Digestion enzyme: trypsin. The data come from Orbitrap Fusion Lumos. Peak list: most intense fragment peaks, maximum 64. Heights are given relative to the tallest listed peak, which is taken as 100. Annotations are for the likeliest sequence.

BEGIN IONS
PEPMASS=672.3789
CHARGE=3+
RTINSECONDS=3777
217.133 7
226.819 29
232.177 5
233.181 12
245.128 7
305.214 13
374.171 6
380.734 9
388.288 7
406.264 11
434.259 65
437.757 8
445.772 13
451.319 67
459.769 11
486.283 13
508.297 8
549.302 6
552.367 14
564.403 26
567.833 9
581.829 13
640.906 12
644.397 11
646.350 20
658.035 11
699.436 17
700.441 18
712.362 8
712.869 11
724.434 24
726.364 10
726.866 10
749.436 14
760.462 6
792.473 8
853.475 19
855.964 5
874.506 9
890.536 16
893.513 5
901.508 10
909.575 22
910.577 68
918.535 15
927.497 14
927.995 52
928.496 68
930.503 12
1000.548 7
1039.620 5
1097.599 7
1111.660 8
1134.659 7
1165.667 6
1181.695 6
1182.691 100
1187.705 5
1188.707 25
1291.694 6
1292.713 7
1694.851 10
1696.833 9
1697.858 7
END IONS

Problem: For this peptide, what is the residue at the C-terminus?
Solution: Lysine [K].

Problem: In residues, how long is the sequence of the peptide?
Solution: The peptide has 12 residues.

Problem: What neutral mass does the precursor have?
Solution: (m/z − 1.00728) × 3 = 2014.115 Da.

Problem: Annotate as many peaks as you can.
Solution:
y1 +K[TMTpro] 451.319
y2 +L 564.403
y3 +C[Carbamidomethyl] 724.434
y4 +E 853.475
y5 +F 1000.548
y6 +P 1097.599
y6²⁺ 549.302
b4 760.462
b4²⁺ 380.734
b6 +GT 918.535
b6²⁺ 459.769
b7²⁺ +P 508.297
b8²⁺ +F 581.829
b9 +E 1291.694
b9²⁺ 646.350
b10²⁺ +C[Carbamidomethyl] 726.364
b6-NH3 901.508
a6 890.536
PFE internal 374.171
cleaved tag 305.214
b10²⁺ 13C 726.866

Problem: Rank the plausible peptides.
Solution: [TMTpro]-RAVEGTPFEC[Carbamidomethyl]LK[TMTpro]
Confidence: confident, 99%
Could also be: none found

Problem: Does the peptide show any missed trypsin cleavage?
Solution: 1; cleavage was missed after R1.

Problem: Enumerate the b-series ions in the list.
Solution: b4, b6, b7, b8, b9 and b10.

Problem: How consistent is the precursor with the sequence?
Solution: m/z calculated: 672.3795. Resulting error: -0.9 ppm.